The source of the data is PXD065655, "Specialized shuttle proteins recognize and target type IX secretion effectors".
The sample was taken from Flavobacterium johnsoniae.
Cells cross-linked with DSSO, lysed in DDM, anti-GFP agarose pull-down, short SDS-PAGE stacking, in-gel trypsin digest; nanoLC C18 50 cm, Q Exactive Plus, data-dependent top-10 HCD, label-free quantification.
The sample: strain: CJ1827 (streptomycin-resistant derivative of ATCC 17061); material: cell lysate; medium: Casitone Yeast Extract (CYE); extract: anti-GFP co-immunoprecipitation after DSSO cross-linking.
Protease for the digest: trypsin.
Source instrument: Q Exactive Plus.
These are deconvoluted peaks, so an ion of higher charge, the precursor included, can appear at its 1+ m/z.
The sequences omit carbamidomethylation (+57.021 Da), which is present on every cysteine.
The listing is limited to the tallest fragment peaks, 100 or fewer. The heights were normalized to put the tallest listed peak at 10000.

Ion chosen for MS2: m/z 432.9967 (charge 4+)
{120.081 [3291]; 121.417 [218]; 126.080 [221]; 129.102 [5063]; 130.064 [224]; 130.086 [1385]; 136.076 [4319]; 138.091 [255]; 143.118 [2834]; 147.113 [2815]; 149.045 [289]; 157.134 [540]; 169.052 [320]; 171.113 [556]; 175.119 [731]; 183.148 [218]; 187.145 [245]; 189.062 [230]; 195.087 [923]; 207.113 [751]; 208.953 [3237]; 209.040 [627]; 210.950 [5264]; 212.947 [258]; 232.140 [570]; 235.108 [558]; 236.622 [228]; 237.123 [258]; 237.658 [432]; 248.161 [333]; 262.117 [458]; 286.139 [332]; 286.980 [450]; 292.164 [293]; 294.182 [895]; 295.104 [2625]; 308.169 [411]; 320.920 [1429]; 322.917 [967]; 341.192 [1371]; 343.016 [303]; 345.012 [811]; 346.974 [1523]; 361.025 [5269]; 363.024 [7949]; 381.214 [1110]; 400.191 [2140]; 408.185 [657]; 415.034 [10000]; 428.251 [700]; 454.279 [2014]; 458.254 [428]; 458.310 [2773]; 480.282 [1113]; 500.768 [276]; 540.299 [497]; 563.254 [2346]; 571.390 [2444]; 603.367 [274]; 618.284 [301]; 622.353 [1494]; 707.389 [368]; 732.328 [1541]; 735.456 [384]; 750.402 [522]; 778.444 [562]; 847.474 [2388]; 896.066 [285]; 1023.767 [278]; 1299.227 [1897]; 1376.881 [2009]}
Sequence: GKLELTATHAGAVVSFK - 90%
Formula: C78H129N21O23; Theoretical neutral mass: 1727.9570 Da; Precursor error: +0.4 ppm; Cleavages seen: 8 of 16; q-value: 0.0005; Species: Flavobacterium johnsoniae; Observed mass: 1727.958 Da
Ions assigned: {"y1": 147.11, "y2": 294.18, "y3": 381.21, "y4": 480.28, "y8": 778.44, "y9 2+": 458.25, "b4": 428.25, "b11 2+": 540.30, "y1-H2O": 129.10, "y1-NH3": 130.09, "immonium F": 120.08}